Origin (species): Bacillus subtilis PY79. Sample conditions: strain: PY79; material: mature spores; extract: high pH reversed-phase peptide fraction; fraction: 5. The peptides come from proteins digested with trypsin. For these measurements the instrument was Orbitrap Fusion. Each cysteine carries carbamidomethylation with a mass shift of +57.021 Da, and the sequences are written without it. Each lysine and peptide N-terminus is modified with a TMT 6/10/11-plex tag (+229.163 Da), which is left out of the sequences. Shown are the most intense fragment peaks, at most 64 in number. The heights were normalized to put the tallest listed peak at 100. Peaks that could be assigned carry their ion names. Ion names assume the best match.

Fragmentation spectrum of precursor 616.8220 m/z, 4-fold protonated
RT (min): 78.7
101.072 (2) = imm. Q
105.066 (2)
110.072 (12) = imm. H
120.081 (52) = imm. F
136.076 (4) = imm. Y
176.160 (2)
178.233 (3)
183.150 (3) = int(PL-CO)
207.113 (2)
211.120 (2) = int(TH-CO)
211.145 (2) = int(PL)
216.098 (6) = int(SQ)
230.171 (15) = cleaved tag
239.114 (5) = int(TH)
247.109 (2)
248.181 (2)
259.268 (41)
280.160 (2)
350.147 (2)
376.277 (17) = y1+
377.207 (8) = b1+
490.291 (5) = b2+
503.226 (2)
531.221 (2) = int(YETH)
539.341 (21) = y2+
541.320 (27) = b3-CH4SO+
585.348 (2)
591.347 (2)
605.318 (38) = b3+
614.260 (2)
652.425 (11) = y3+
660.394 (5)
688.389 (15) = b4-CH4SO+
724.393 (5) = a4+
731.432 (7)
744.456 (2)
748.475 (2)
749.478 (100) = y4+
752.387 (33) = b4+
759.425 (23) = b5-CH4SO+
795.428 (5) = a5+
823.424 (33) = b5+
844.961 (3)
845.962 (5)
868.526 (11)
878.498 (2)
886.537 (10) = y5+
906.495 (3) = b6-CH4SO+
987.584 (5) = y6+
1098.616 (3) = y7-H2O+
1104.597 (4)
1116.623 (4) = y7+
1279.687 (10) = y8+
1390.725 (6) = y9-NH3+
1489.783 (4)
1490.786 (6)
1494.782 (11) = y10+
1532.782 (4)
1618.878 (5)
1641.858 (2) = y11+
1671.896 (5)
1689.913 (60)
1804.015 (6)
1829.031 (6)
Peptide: M[Oxidation]LDFAFSQYETHPLYK (very high)
Mods: oxidation on M1 | Bonds covered: 14 of 15 | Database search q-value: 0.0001 | From protein: D-alanyl-D-alanine carboxypeptidase DacF (dacF, P38422) | Protein positions: 272-287 | Organism: Bacillus subtilis | Measured neutral mass: 2463.259 Da